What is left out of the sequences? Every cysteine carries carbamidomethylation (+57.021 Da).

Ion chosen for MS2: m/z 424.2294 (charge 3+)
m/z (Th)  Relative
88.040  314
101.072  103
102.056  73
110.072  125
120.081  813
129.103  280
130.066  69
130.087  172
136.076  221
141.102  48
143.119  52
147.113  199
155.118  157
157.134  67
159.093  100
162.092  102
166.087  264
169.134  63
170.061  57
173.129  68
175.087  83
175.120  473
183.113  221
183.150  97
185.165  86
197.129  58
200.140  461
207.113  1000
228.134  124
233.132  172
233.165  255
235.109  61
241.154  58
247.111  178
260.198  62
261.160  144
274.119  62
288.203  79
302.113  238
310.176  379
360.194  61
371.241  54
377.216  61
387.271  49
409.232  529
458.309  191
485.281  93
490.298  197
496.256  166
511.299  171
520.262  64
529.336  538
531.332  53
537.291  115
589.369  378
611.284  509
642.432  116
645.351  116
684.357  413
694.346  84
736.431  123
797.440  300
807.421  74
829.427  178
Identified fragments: 175.120 is y1, 409.232 is y3, 537.291 is y4, 684.357 is y5, 797.440 is y6, 228.134 is b2, 520.262 is y4-NH3, 310.176 is b3-NH3, 200.140 is a2, 360.194 is internal-LVM[+15.9949], 101.072 is Q immonium, 110.072 is H immonium, 120.081 is F immonium
Peptide candidates:
#1 NLVM[+15.9949]IFQPHR (0.99)
Modified residues: oxidation on M4
Chemical formula: C57H91N17O14S
Error: +0.9 ppm
Matched intensity: 32%
Bond coverage: 6 of 9
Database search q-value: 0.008
Species: Enterobacter cloacae
Stretches of unproven order: N1-L2, V3-M4, P8-H9

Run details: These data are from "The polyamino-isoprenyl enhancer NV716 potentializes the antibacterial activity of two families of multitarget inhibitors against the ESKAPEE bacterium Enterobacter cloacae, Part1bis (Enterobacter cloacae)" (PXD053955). Source species: Enterobacter cloacae. The sample: strain: ATCC 23355; material: cell lysate; extract: streptavidin enrichment of click-labelled proteins. Peptides were produced with trypsin as the protease. Which instrument? Q Exactive Plus. Fragments with a clear isotope pattern were recalculated as singly charged ions.